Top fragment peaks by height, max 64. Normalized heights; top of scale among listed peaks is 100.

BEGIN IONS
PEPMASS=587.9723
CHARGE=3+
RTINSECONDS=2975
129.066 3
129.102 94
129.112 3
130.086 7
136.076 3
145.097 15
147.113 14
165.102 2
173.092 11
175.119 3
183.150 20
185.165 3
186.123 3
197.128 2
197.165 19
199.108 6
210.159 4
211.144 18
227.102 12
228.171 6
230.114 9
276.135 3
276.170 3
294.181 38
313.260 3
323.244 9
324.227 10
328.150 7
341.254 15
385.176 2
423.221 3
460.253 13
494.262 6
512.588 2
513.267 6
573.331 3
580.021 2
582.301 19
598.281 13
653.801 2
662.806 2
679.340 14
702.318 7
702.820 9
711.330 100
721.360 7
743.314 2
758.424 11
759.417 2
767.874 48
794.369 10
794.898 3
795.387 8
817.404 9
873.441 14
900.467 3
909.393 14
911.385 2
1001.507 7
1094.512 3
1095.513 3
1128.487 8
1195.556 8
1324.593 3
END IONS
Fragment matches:
  129.102 y(1)-H2O
  130.086 y(1)-NH3
  147.113 y(1)
  186.123 int(GK)
  199.108 int(PE-CO)
  210.159 b(2)-H2O
  211.144 b(2)-NH3
  227.102 int(PE)
  228.171 b(2)
  276.170 y(2)-H2O
  294.181 y(2)
  313.260 a(3)
  323.244 b(3)-H2O
  324.227 b(3)-NH3
  328.150 int(PET)
  341.254 b(3)
  423.221 y(3)
  494.262 y(4)
  513.267 int(PETGK)
  582.301 prec-NH3(3+)
  598.281 y(11)(2+)
  653.801 y(12)-H2O(2+)
  662.806 y(12)(2+)
  679.340 y(6)
  702.318 y(13)-H2O(2+)
  702.820 y(13)-NH3(2+)
  711.330 y(13)(2+)
  767.874 y(14)(2+)
  794.369 y(7)
  817.404 y(15)(2+)
  909.393 y(8)
  1094.512 y(10)
  1095.513 y(10) M+1
  1195.556 y(11)
  1324.593 y(12)
Best match: KVLPETGKDDGQAEFK
Chance of being right: 0.99
Monoisotopic mass: 1760.8945 Da; Precursor mass error: +0.3 ppm; Explained intensity: 74%; From protein: Uncharacterized protein (NEMVEDRAFT_v1g208719, A7S971); Protein positions: 311-326

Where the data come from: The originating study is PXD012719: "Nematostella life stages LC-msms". The sample material stems from Nematostella vectensis. Proteolysis: trypsin. Acquired on Q Exactive with HCD.